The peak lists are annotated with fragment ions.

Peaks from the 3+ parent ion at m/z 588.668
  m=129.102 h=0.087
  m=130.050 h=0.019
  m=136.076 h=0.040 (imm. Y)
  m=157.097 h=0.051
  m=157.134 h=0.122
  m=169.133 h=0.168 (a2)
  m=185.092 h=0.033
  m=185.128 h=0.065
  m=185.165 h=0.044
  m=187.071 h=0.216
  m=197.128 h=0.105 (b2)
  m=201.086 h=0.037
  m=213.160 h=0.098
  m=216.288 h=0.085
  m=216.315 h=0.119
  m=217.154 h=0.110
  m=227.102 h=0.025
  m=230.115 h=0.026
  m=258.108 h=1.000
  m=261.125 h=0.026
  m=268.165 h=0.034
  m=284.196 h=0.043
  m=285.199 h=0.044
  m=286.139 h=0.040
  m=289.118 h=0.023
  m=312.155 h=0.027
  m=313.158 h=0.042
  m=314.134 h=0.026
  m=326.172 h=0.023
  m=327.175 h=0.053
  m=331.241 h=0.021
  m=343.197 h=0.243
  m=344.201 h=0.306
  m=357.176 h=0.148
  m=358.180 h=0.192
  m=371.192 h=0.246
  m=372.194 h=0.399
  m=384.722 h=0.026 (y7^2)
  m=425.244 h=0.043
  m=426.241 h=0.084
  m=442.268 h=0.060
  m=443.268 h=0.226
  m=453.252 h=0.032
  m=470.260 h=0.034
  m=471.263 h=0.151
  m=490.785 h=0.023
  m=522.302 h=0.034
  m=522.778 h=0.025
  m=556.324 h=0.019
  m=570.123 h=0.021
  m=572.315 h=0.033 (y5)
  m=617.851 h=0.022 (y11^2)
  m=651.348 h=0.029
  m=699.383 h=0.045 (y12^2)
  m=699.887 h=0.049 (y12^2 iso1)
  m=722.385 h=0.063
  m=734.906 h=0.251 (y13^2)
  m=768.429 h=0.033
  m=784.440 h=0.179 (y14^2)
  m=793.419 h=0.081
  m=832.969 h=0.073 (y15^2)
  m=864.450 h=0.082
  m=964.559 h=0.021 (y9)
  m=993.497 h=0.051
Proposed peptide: VPVAYNRPVPVSVNRP
Probability: 99%
PTMs: none
Molecular formula: C80H130N24O21
Theoretical neutral mass: 1762.9842 Da
Share of listed intensity explained: 16%
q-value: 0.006

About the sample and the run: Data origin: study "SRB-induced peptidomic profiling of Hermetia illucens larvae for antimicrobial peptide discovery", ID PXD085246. The sample was sourced from Hermetia illucens. Conditions of this sample: material: whole larvae; time: fifth-instar larvae, 24 h after challenge; treatment: untreated control; extract: 8 M urea lysate, ultrafiltration filtrate (peptides). Which protease was used? None; the peptides were measured undigested. Run on Q Exactive HF-X, fragmented with HCD.